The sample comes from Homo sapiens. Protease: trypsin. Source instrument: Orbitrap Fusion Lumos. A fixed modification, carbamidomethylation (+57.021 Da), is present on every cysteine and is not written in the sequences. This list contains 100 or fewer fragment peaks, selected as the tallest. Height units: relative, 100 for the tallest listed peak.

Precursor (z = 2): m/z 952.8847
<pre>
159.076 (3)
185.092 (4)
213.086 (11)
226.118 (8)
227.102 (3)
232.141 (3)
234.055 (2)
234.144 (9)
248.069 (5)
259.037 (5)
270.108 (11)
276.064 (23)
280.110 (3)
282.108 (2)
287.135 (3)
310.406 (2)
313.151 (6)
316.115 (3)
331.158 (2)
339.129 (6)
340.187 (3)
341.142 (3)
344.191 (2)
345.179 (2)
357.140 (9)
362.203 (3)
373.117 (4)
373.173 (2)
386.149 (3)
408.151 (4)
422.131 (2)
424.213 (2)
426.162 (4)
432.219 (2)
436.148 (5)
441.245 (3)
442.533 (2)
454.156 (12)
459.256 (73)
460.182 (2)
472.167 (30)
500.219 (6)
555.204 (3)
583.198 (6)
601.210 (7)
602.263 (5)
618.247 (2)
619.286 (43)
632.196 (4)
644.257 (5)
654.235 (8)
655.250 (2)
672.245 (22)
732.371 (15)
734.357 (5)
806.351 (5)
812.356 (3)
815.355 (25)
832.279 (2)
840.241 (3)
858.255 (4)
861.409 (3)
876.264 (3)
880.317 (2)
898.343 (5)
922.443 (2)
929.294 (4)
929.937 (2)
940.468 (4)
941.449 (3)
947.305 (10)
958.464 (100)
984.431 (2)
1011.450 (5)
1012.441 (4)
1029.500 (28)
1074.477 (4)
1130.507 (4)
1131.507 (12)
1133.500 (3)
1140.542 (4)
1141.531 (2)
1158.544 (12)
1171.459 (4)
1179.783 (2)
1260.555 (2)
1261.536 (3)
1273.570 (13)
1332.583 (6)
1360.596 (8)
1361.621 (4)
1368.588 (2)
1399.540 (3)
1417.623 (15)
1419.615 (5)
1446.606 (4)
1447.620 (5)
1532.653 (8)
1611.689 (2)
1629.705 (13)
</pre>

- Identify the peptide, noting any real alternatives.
  DCPDGSDEAPEICPQSK
Confidence: very high, 99%

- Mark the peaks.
  185.092 [internal PD-28] | 213.086 [internal PD] | 226.118 [internal PQ] | 227.102 [internal PE] | 234.144 [y2] | 248.069 [a2] | 270.108 [internal PDG] | 276.064 [b2] | 313.151 [internal PQS] | 316.115 [internal DEA] | 340.187 [internal PEI] | 344.191 [y3-18] | 345.179 [y3-17] | 357.140 [internal PDGS] | 362.203 [y3] | 373.117 [b3] | 386.149 [internal CPQ] | 441.245 [y4-18] | 459.256 [y4] | 472.167 [internal PDGSD] | 500.219 [internal PEIC] | 601.210 [internal PDGSDE] | 602.263 [y5-17] | 619.286 [y5] | 632.196 [b6] | 732.371 [y6] | 806.351 [y15-18^2] | 815.355 [y15^2] | 858.255 [b8-18] | 861.409 [y7] | 876.264 [b8] | 929.294 [b9-18] | 947.305 [b9] | 958.464 [y8] | 1029.500 [y9] | 1140.542 [y10-18] | 1158.544 [y10] | 1273.570 [y11] | 1360.596 [y12] | 1417.623 [y13] | 1532.653 [y14] | 1611.689 [y15-18] | 1629.705 [y15]